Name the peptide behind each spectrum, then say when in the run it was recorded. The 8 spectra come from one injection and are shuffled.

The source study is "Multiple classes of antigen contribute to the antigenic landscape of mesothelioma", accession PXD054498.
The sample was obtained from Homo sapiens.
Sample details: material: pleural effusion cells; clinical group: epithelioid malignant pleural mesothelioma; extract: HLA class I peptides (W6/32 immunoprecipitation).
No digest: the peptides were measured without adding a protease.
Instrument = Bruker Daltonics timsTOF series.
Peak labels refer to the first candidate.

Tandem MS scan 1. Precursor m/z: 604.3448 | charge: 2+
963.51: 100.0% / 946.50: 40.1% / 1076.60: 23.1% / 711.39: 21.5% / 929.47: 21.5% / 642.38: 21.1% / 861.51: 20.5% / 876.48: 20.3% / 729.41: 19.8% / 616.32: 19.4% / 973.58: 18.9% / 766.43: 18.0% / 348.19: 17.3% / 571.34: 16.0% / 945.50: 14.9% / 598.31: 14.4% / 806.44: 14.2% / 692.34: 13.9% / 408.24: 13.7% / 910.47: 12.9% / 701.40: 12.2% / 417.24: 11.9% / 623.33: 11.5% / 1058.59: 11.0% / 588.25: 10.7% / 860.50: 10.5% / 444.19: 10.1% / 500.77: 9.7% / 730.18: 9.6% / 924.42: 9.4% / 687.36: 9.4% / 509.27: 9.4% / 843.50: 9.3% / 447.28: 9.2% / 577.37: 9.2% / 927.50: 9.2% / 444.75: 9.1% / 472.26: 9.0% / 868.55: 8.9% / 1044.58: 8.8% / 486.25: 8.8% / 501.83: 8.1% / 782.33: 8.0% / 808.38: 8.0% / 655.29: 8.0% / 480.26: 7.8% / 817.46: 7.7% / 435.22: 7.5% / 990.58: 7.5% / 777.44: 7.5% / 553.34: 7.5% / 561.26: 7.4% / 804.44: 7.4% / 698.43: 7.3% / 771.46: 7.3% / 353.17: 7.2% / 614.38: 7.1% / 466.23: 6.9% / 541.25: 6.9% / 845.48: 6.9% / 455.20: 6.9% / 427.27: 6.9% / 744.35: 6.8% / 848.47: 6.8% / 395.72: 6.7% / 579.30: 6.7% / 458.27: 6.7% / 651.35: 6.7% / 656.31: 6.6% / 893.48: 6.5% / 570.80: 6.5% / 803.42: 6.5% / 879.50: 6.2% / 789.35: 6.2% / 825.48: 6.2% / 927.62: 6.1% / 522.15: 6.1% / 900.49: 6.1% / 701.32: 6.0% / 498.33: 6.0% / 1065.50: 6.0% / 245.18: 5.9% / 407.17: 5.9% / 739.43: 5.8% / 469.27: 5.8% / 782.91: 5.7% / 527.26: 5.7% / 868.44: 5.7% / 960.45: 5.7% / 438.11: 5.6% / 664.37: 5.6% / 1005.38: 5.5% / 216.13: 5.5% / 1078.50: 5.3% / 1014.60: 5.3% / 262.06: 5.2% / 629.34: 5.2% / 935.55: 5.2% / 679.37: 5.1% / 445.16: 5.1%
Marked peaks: 963.51 b9 | 1076.60 b10 | 876.48 b8 | 973.58 y9 | 348.19 b3 | 945.50 b9-18 | 692.34 b6 | 1058.59 b10-18 | 860.50 y8 | 435.22 b4 | 848.47 a8 | 498.33 y5-18 | 245.18 y2 | 664.37 a6
Assignment: AYLSKELASLL, secure, 99%
Elution time: 52.7 minutes

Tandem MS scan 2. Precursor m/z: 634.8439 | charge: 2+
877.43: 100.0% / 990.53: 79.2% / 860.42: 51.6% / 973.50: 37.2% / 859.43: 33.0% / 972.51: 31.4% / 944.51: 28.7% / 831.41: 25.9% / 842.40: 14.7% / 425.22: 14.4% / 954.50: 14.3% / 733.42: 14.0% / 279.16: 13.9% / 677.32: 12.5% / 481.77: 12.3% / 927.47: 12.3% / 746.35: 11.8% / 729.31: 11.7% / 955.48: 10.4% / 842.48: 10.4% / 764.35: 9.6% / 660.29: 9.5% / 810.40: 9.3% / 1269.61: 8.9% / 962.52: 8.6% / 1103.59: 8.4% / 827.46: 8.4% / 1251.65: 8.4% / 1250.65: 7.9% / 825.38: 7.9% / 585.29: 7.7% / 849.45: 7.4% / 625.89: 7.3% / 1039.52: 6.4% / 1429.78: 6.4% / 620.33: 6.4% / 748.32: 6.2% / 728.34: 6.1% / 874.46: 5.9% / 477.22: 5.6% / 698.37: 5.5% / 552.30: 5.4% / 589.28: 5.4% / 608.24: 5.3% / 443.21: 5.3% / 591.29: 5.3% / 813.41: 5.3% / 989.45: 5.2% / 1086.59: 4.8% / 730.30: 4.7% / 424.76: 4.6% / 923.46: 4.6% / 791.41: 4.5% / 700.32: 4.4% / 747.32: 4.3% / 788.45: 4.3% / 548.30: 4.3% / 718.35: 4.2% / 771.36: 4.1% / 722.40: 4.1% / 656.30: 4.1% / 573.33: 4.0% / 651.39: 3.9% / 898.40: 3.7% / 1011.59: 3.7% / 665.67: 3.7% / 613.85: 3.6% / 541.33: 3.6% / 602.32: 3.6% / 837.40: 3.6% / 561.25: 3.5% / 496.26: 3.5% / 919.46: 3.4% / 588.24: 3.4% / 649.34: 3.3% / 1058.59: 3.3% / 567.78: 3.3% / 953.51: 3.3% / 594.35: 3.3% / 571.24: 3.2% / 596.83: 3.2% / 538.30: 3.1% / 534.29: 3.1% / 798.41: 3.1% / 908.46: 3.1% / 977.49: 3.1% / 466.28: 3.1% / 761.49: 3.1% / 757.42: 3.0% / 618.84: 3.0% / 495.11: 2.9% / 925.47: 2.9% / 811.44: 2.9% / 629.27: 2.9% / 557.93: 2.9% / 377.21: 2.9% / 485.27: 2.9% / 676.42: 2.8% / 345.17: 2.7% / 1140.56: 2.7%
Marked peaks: 877.43 b8 | 990.53 b9 | 860.42 b8-17 | 973.50 b9-17 | 859.43 b8-18 | 972.51 b9-18 | 279.16 y2 | 677.32 b6 | 746.35 b7-18 | 764.35 b7 | 660.29 b6-17 | 962.52 a9 | 1103.59 b10 | 552.30 b10^2+ | 443.21 b4 | 1086.59 b10-17 | 747.32 b7-17 | 1011.59 y9
Assignment: QEGKYASIILF, secure, 99%
Elution time: 47.3 minutes

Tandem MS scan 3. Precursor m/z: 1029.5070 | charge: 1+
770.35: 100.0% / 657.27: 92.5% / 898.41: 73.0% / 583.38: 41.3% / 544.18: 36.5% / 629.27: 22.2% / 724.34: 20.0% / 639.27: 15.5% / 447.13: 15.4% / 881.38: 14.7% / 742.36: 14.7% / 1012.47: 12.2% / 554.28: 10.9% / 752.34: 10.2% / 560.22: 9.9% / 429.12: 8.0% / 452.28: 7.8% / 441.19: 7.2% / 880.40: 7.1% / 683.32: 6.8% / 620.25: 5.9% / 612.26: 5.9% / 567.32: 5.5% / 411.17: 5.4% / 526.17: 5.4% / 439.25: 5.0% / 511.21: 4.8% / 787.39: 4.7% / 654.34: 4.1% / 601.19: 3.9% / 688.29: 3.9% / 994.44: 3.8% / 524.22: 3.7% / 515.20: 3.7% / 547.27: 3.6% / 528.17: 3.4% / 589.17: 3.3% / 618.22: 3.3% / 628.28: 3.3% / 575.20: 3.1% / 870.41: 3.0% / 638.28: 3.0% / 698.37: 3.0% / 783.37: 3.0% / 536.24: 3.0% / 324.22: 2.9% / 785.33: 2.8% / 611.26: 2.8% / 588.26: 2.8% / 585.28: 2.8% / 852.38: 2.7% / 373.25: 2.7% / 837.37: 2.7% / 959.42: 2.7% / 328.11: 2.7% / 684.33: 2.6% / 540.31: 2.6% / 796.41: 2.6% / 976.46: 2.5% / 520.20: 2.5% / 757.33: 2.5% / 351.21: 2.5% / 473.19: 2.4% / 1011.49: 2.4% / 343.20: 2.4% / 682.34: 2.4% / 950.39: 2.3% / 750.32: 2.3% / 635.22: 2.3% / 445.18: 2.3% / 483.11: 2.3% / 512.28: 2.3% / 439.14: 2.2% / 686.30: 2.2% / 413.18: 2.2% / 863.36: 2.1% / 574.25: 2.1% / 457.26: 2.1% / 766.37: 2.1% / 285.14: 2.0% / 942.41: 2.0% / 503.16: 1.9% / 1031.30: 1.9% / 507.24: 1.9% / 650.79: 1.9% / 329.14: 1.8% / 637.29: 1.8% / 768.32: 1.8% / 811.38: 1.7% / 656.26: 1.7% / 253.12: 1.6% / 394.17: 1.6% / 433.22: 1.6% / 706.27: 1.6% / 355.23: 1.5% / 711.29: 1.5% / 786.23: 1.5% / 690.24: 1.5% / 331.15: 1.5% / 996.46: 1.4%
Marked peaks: 770.35 b7 | 657.27 b6 | 898.41 b8 | 583.38 y5 | 544.18 b5 | 629.27 a6 | 639.27 b6-18 | 447.13 b4 | 881.38 b8-17 | 742.36 a7 | 1012.47 p-17 | 752.34 b7-18 | 429.12 b4-18 | 452.28 int(PILQ) | 441.19 int(DDPI) | 880.40 b8-18 | 526.17 b5-18 | 439.25 int(DPIL) | 870.41 a8 | 324.22 int(PIL) | 373.25 y3 | 328.11 int(DDP) | 796.41 y7-17 | 1011.49 p-18 | 355.23 y3-18
Assignment: SEDDPILQI, secure, 99%
Elution time: 43.7 minutes

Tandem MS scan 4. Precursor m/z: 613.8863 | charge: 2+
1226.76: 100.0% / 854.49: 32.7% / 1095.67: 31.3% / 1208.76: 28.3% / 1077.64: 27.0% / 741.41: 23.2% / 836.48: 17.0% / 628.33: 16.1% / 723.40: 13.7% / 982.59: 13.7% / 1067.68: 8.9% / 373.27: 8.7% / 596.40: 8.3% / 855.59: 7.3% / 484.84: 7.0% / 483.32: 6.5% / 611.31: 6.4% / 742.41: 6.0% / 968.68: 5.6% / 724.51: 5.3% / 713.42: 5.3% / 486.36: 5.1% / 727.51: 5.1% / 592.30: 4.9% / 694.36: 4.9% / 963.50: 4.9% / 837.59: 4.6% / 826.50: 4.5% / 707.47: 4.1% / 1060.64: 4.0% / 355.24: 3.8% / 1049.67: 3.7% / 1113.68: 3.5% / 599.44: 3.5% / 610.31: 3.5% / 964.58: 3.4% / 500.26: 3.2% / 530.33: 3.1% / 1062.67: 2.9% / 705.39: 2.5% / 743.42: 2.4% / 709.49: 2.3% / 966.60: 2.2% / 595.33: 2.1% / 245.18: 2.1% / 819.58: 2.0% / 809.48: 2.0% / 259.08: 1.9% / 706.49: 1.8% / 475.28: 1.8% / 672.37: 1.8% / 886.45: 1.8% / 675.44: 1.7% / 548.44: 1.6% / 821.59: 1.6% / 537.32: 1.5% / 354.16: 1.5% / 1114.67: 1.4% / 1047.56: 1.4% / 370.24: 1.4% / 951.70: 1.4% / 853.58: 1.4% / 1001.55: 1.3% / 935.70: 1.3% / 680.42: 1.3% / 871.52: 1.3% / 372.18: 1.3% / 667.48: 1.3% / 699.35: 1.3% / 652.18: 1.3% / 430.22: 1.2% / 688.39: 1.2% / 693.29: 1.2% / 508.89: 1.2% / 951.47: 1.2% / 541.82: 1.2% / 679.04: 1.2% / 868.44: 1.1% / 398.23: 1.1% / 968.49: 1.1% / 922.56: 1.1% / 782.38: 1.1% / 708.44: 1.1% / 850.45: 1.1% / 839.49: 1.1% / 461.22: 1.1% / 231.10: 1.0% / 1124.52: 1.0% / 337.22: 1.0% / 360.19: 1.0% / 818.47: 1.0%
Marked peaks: 1226.76 p | 854.49 b7 | 1095.67 b9 | 1077.64 b9-18 | 741.41 b6 | 836.48 b7-18 | 628.33 b5 | 723.40 b6-18 | 982.59 b8 | 1067.68 a9 | 373.27 y3 | 855.59 y7 | 484.84 y8^2+ | 483.32 int(LKQI) | 611.31 b5-17 | 742.41 b6 13C | 968.68 y8 | 713.42 a6 | 486.36 y4 | 727.51 y6 | 826.50 a7 | 599.44 y5 | 610.31 b5-18 | 964.58 b8-18 | 500.26 b4 | 245.18 y2 | 259.08 b2 | 354.16 b3-18 | 370.24 int(LKQ) | 372.18 b3 | 231.10 a2
Assignment: EELKQIIKLL, secure, 99%
Elution time: 46.7 minutes

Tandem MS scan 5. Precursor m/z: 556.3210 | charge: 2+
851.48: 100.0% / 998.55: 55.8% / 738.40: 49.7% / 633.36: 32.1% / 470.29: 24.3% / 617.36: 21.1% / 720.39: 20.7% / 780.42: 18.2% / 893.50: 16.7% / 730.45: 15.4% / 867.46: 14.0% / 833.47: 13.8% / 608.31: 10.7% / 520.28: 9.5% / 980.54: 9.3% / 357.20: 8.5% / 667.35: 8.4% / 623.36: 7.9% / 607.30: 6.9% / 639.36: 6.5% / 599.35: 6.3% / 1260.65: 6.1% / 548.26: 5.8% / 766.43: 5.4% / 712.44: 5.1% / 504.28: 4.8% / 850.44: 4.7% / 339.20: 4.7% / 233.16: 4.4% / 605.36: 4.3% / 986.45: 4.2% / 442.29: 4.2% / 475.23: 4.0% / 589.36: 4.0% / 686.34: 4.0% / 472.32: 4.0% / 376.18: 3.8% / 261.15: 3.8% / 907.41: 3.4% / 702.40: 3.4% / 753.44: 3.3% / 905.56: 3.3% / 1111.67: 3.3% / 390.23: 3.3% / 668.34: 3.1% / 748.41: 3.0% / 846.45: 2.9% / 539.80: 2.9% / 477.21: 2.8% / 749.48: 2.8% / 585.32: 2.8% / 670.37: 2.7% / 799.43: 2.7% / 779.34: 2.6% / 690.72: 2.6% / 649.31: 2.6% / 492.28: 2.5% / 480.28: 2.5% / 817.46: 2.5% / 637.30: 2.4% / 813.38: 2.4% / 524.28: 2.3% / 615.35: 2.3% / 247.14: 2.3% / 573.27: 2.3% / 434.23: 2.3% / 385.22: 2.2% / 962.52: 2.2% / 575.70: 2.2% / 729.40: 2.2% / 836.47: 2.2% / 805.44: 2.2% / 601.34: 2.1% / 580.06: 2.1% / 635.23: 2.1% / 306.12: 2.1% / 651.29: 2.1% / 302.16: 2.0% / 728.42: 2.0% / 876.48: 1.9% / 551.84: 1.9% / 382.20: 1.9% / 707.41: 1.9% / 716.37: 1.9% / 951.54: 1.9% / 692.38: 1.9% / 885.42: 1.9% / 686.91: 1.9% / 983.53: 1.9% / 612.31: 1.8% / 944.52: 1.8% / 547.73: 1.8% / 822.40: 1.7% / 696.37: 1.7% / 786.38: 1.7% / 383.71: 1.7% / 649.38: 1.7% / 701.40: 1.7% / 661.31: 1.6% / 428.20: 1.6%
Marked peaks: 851.48 y7 | 998.55 y8 | 738.40 y6 | 470.29 int(IDKI) | 617.36 b5 | 720.39 y6-18 | 893.50 b7 | 730.45 b6 | 833.47 y7-18 | 520.28 int(DKIY) | 980.54 b8 | 623.36 y5 | 599.35 b5-18 | 712.44 b6-18 | 504.28 int(FIDK) | 233.16 a2 | 605.36 y5-18 | 589.36 a5 | 376.18 int(FID) | 261.15 b2 | 492.28 int(KIYS) | 962.52 b8-18 | 876.48 b7-17 | 382.20 y3
Assignment: IFIDKIYSI, secure, 99%
Elution time: 45.7 minutes

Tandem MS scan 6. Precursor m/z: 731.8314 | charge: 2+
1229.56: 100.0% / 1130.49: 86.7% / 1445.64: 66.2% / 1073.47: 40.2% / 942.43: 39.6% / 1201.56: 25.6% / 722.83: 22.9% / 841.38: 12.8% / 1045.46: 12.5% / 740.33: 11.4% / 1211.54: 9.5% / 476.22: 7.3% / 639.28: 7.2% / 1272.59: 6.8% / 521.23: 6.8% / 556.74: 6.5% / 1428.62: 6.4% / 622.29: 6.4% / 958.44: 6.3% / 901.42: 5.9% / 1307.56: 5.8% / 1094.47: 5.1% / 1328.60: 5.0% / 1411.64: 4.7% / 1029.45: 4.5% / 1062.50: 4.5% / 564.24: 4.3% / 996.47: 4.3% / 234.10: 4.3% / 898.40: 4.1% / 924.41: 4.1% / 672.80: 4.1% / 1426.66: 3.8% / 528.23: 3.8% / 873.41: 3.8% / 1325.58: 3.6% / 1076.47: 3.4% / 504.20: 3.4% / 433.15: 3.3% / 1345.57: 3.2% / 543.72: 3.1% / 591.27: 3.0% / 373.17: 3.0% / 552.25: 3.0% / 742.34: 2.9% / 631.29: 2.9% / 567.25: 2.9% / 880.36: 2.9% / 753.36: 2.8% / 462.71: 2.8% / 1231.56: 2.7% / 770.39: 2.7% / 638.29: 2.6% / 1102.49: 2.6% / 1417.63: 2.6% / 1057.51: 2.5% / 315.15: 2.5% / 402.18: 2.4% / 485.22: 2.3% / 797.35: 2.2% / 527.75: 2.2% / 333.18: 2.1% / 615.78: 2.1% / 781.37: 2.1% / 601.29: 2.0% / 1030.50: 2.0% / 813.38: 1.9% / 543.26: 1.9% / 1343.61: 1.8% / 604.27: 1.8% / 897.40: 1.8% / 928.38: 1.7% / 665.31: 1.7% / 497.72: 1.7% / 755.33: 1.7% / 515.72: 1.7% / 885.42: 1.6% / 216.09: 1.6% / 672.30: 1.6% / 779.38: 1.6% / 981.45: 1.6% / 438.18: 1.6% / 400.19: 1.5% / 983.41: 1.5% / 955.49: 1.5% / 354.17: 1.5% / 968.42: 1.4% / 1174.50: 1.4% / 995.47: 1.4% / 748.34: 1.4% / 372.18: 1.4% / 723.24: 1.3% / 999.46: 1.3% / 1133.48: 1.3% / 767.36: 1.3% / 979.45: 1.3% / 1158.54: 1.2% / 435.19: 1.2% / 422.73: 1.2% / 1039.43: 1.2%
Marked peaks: 1229.56 b11 | 1130.49 b10 | 1073.47 b9 | 942.43 b8 | 1201.56 a11 | 722.83 p-18^2+ | 841.38 b7 | 1045.46 a9 | 740.33 b6 | 1211.54 b11-18 | 476.22 b4 | 639.28 b5 | 1272.59 y11-18 | 521.23 y5 | 556.74 b10-18^2+ | 622.29 y6 | 234.10 y2 | 924.41 b8-18 | 528.23 b9-18^2+ | 1325.58 b12-18 | 504.20 y5-17 | 373.17 y4-17 | 462.71 b8-18^2+ | 1102.49 a10 | 402.18 int(MGVN) | 333.18 y3 | 813.38 a7 | 1343.61 b12 | 604.27 y6-18 | 216.09 y2-18 | 672.30 b12^2+ | 372.18 y4-18 | 435.19 int(TTTM)
Assignment: GDFRYTTTMGVNT, secure, 99%
Elution time: 22.9 minutes

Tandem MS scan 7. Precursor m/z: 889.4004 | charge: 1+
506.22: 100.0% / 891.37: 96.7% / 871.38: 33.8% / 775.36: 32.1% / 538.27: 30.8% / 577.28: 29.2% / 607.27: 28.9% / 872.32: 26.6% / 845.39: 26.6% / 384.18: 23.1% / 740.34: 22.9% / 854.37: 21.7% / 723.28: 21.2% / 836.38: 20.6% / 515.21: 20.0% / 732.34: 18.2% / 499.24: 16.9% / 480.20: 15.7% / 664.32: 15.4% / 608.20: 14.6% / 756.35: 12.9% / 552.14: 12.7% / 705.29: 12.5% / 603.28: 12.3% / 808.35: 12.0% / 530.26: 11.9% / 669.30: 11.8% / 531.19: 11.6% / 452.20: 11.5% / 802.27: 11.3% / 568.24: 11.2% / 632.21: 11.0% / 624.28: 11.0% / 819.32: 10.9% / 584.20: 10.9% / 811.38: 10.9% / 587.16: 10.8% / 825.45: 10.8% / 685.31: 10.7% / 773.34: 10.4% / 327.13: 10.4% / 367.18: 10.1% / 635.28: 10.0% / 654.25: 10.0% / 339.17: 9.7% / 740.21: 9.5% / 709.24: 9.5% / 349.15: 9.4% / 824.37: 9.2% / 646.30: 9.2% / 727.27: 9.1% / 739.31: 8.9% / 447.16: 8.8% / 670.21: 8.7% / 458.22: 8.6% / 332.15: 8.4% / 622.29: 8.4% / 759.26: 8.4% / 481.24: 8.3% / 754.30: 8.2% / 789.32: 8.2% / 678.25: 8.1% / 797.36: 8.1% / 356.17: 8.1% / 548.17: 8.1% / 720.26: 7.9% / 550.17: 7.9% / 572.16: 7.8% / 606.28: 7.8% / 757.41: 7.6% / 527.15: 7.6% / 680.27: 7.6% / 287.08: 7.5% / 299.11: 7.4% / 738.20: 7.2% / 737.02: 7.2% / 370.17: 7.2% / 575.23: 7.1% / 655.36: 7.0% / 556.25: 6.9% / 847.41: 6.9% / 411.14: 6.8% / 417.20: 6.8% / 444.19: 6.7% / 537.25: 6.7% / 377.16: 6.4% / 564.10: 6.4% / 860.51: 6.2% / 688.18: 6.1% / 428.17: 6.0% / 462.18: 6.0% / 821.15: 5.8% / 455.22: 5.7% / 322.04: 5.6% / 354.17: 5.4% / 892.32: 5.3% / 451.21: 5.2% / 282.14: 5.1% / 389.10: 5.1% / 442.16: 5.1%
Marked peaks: 506.22 y5 | 871.38 p-18 | 775.36 y8 | 607.27 y6 | 384.18 b4 | 740.34 b8 | 669.30 b7 | 481.24 b5
Assignment: NPATPSTAM, secure, 99%
Elution time: 12.6 minutes

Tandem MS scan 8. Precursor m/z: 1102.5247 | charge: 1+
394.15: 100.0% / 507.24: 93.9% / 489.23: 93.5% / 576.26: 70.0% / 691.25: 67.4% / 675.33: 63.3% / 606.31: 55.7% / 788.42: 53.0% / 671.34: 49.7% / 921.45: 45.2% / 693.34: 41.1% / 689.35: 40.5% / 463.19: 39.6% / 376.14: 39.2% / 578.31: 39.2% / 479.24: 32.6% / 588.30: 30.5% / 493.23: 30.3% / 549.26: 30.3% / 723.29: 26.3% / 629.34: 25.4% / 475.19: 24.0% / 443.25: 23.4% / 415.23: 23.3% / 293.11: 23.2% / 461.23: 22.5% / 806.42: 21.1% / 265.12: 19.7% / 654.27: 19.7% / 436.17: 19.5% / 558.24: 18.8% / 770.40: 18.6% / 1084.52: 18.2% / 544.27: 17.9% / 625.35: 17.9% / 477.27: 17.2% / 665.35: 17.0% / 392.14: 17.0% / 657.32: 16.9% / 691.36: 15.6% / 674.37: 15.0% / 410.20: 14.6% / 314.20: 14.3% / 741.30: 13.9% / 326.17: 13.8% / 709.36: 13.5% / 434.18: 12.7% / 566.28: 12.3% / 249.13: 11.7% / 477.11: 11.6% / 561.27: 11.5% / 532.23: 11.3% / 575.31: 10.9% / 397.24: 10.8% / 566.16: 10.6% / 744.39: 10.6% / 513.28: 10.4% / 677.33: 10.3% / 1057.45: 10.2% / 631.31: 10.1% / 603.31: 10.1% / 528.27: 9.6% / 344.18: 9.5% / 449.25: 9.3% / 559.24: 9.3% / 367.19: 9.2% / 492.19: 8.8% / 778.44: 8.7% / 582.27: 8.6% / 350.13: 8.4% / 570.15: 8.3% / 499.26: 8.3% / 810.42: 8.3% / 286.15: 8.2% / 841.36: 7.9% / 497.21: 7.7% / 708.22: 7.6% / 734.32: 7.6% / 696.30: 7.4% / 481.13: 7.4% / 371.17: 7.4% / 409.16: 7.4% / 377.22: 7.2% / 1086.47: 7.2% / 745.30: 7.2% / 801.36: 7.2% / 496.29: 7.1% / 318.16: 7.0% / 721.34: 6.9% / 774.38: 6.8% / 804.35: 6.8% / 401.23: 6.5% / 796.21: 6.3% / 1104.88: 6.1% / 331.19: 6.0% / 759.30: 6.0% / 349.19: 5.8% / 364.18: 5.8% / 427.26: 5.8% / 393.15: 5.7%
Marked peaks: 394.15 b3 | 507.24 b4 | 489.23 b4-18 | 675.33 b6-18 | 606.31 b5 | 788.42 b7-18 | 921.45 b8 | 693.34 b6 | 578.31 a5 | 479.24 a4 | 588.30 b5-18 | 443.25 int(ETLV) | 293.11 b2 | 806.42 b7 | 265.12 a2 | 1084.52 p-18 | 665.35 a6 | 691.36 y6-18 | 410.20 y3 | 314.20 int(TLV) | 326.17 int(ETL-18) | 709.36 y6 | 344.18 int(ETL) | 810.42 y7 | 497.21 y4 | 401.23 int(TLVS)
Assignment: YETLVSLDY, secure, 99%
Elution time: 43.8 minutes